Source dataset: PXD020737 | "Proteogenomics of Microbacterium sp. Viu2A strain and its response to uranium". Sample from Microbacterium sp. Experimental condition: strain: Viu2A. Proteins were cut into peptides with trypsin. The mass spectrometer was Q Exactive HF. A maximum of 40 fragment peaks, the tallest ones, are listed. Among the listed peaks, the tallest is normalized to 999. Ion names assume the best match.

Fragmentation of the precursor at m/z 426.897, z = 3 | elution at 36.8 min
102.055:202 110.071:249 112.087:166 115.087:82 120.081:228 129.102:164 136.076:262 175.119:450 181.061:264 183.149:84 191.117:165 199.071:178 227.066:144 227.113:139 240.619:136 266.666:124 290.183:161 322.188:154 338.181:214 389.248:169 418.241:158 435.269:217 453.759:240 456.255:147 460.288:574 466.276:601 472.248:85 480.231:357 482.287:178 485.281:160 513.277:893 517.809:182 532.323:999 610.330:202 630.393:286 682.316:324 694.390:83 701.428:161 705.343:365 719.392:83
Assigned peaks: [(466.276, "y3"), (290.183, "y4++"), (694.390, "y5"), (482.287, "y7++"), (517.809, "y8++"), (129.102, "y1-H2O"), (227.066, "b2-H2O"), (682.316, "b6-H2O"), (480.231, "b8-NH3++"), (102.055, "a1"), (456.255, "internal-DALR"), (112.087, "immonium R-NH3"), (136.076, "immonium Y")]
Suggested sequence: EDALRDIYRK [0.99]
Monoisotopic mass: 1277.6728 Da; Cleavages seen: 5 of 9; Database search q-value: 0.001
Probable second peptide in the scan: RHEGPAGIALTR (3+, m/z 426.57): y1 175.119, y3 389.248, y4 460.288, y6 630.393, y7 701.428, b7 705.343